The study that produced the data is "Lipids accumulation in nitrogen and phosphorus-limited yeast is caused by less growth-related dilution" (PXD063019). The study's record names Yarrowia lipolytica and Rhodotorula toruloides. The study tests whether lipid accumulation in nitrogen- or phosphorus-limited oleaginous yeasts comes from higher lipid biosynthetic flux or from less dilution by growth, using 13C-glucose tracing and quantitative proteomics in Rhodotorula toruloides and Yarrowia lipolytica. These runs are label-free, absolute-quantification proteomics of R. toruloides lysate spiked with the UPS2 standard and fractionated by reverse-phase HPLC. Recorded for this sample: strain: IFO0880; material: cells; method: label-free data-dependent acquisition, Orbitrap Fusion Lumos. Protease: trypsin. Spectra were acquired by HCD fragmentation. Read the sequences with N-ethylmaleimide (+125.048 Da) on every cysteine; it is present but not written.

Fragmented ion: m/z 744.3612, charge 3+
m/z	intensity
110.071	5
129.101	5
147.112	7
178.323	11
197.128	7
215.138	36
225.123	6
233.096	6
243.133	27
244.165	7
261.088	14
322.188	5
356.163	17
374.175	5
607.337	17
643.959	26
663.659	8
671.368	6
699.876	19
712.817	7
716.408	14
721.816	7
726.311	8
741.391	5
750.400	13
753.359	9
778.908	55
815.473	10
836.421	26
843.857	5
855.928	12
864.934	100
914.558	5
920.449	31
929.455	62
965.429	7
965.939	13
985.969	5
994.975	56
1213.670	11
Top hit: ELMEGDGTGQGGGQVVGRDQIK (99%)
Elemental formula: C90H151N29O35S; Precursor error: -1.4 ppm; Bonds covered: 12 of 21; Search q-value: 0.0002; Order not shown by the fragments: E1-L2, G11-V15, G17-I21
Peak identities:
* 129.10 = y1-H2O
* 147.11 = y1
* 215.14 = a2
* 225.12 = b2-H2O
* 233.10 = int ME-CO
* 243.13 = b2
* 261.09 = int ME
* 356.16 = b3-H2O
* 374.18 = b3
* 607.34 = y12++
* 671.37 = y13++
* 699.88 = y14++
* 716.41 = y6
* 741.39 = y15-H2O++
* 750.40 = y15++
* 778.91 = y16++
* 815.47 = y7
* 836.42 = y17++
* 855.93 = y18-H2O++
* 864.93 = y18++
* 920.45 = y19-H2O++
* 929.46 = y19++
* 985.97 = y20-H2O++
* 994.98 = y20++
* 1213.67 = y12